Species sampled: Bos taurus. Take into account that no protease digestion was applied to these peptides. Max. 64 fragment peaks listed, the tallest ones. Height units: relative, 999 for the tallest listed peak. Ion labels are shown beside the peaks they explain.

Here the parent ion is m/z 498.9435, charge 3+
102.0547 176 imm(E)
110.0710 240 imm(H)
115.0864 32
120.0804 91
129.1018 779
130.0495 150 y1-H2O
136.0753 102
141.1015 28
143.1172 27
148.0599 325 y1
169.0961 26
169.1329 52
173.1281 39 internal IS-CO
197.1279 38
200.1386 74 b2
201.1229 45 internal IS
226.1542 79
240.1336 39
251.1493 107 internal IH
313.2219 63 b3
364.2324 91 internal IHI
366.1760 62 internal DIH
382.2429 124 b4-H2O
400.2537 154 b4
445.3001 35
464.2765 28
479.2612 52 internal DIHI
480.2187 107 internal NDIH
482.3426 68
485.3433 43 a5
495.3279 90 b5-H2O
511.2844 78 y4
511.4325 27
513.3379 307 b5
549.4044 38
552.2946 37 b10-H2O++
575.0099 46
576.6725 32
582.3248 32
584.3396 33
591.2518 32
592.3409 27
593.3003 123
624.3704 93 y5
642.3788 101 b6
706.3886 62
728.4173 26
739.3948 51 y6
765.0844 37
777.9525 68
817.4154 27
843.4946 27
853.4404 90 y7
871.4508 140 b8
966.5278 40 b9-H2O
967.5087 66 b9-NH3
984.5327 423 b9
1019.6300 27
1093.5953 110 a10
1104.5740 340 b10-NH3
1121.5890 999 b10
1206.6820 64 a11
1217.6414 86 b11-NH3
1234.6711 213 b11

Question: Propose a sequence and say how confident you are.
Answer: KAISLENDIHIIE (confident)